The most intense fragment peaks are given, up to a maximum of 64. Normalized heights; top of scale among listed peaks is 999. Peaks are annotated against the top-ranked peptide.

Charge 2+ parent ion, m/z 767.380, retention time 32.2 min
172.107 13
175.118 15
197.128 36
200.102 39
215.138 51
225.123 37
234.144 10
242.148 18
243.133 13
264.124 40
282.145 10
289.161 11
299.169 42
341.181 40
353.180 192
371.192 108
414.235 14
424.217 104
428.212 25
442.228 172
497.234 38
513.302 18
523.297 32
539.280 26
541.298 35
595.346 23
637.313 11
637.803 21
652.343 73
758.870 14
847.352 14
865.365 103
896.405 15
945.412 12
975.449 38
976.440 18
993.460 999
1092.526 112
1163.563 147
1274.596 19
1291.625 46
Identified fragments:
int(QA-CO) 172.107
int(VP) 197.128
int(QA) 200.102
a(2) 215.138
b(2)-H2O 225.123
int(IQ) 242.148
b(2) 243.133
int(QAV) 299.169
b(3)-H2O 353.180
b(3) 371.192
a(4) 414.235
b(4)-H2O 424.217
b(4) 442.228
y(8)++ 497.234
a(5) 513.302
y(4) 523.297
b(5) 541.298
y(11)-H2O++ 637.313
y(11)-NH3++ 637.803
y(5) 652.343
precursor-NH3++ 758.870
y(7) 896.405
y(8)-H2O 975.449
y(8)-NH3 976.440
y(8) 993.460
y(9) 1092.526
y(10) 1163.563
y(11)-NH3 1274.596
y(11) 1291.625
Call: EIQAVPEDEGYRK, 99%
Modified residues: none | Formula: C66H104N18O24 | Theoretical neutral mass: 1532.7471 Da | Share of listed intensity explained: 88% | Bonds covered: 7 of 12 | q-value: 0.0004 | Order not shown by the fragments: E1-I2, E7-D8, G10-K13

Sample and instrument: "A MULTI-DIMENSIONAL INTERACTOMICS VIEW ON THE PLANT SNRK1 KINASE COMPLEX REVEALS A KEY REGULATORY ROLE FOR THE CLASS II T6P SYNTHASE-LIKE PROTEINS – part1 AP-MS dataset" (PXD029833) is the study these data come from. The specimen is from Arabidopsis thaliana. For digestion, trypsin was used.